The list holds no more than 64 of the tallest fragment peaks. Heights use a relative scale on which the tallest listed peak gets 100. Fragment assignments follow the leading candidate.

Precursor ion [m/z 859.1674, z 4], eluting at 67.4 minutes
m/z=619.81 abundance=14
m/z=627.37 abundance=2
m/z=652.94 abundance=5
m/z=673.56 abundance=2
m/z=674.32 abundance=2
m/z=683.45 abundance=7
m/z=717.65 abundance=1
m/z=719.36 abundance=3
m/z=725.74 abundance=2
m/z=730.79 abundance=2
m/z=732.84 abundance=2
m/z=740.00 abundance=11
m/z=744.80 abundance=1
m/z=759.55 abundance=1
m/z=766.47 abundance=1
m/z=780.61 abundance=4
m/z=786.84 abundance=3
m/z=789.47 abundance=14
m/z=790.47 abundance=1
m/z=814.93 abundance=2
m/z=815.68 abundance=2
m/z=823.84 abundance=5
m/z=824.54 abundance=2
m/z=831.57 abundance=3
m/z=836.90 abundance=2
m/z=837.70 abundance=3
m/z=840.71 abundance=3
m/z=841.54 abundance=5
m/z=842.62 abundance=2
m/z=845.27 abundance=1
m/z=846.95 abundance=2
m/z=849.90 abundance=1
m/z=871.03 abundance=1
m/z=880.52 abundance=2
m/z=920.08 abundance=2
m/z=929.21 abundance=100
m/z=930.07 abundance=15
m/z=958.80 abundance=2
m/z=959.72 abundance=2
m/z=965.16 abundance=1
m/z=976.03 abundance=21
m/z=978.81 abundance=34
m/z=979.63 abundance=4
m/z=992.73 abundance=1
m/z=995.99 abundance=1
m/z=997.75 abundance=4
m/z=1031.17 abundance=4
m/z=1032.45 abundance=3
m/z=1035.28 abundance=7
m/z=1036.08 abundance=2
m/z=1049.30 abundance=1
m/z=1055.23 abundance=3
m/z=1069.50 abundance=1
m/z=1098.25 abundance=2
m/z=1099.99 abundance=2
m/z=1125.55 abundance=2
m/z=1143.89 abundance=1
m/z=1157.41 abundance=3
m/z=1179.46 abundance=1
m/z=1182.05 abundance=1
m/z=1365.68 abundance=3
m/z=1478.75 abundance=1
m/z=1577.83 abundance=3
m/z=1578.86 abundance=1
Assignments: y17++ 929.21; y18++ 978.81; b15++ 789.47; y17+++ 619.81; b14++ 740.00; y19++ 1035.28; b13++ 683.45; y15++ 823.84; y21++ 1157.41; b15 1577.83; b13 1365.68; b15 13C 1578.86
Candidates, best first:
- AAEATDSGRFDDEIVPIETADGVVTEDEGIRR, 0.90
Chemical formula: C143H229N41O57
Precursor mass error: +3.6 ppm
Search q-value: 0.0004
From protein: acetyl-CoA C-acyltransferase (JK351_12585, A0A8T5CQA1)
Organism: Haloferax volcanii
Stretches of unproven order: A1-D11, D12-E13, P16-I17, E18-R32

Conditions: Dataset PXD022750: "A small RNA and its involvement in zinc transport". Species: Haloferax volcanii. The study characterises the small RNA s479 of the halophilic archaeon Haloferax volcanii by comparing a s479 deletion strain with the wild type. Triplicate cultures of each strain were split into cytosolic and membrane fractions, and each fraction was analysed by label-free GeLC-MS/MS to find proteins under s479 control. Experimental condition: strain: H66; genotype: wild type; material: cells; extract: cytosolic fraction; medium: Hv-Ca medium with uracil; time: exponential phase (OD650 0.6-0.74). Proteolysis was carried out with trypsin. Precursors were fragmented using CID; instrument: LTQ Orbitrap Velos. Expect fragment mass errors of up to 0.5 m/z.